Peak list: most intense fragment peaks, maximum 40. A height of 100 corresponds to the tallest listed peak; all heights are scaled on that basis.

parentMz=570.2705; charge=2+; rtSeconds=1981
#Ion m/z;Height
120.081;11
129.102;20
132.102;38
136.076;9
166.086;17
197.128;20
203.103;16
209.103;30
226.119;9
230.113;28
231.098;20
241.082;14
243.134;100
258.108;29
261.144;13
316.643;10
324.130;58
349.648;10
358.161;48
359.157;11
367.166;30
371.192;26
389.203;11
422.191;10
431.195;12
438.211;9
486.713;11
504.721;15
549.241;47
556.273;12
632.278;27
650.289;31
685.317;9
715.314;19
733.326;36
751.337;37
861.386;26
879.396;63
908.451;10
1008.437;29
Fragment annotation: 132.102 y1; 261.144 y2; 389.203 y3; 209.103 b2; 324.130 b3; 549.241 b5; 650.289 b6; 751.337 b7; 879.396 b8; 1008.437 b9; 504.721 b9^2; 243.134 y2-H2O; 371.192 y3-H2O; 632.278 b6-H2O; 316.643 b6-H2O^2; 733.326 b7-H2O; 367.166 b7-H2O^2; 861.386 b8-H2O; 431.195 b8-H2O^2; 203.103 internal-TT; 226.119 internal-PQ; 230.113 internal-QT; 258.108 internal-QE; 359.157 internal-TQE; 556.273 internal-PQTTQ; 685.317 internal-PQTTQE
Candidate: AHDPQTTQEL 99%
PTMs: none; Precursor mass error: +0.9 ppm; Bond coverage: 7 of 9; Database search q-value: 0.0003; Protein: Tetratricopeptide repeat protein 38 (TTC38, Q5R3I4); Organism: Homo sapiens

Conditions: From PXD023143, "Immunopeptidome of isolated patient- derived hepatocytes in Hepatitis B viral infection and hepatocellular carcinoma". organism=Homo sapiens. Experimental condition: extract: HLA-I bound peptides (immunoprecipitation). The experiment did not involve protease digestion of the sample. Acquisition details: instrument Orbitrap Fusion Lumos, fragmentation HCD.